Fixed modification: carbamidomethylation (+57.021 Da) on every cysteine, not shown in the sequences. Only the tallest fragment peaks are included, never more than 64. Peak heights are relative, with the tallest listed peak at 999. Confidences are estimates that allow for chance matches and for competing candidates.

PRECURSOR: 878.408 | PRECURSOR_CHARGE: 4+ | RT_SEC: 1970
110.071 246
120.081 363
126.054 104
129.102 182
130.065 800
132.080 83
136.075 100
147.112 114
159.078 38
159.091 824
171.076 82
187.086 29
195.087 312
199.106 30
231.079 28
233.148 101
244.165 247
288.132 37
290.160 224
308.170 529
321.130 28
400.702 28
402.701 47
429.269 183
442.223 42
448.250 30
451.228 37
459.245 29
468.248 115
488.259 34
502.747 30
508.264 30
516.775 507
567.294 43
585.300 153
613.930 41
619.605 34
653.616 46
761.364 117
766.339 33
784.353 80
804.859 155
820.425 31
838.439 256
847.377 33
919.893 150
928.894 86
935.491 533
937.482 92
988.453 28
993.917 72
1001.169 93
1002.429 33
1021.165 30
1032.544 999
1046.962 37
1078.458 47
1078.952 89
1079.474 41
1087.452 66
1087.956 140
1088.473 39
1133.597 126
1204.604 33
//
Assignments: y2 +TL = 233.148 | y5 +HSQ = 585.300 | y8 +PGV = 838.439 | y9 +P = 935.491 | y9++ = 468.248 | y10 +P = 1032.544 | y10++ = 516.775 | y11 +T = 1133.597 | y11++ = 567.294 | b2 +HG = 195.087 | b3 +I = 308.170 | b7 = 761.364 | b9++ +KD = 502.747 | b11 +TV = 1204.604 | b14++ +CED = 804.859 | b16++ +M[Oxidation]T = 928.894 | b16+++ = 619.605 | b17++ +F = 1002.429 | y8-H2O = 820.425 | y9-H2O++ = 459.245 | y10-NH3++ = 508.264 | b3-H2O = 290.160 | b16-H2O++ = 919.893 | b17-NH3++ = 993.917 | b19-NH3++ = 1087.956 | int. TP = 199.106 | int. TW = 288.132 | int. PPPGV = 448.250 | int. PPGVH = 488.259 | imm. H = 110.071 | imm. F = 120.081 | imm. W = 159.091
Top hit: HGIPNNQKDTVCEDM[Oxidation]TFSTWTPPPGVHSQTL - good
Modified residues: oxidation on M15; Matched intensity: 68%; Neutral mass: 3509.603 Da

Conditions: Sampled organism(s): Homo sapiens. Conditions of this sample: material: urine; clinical group: healthy; extract: protein fraction (ultrafiltration retentate, digested); fraction: fraction 7-9; method: LC-MS/MS, Q Exactive. Fragment ions were generated by HCD.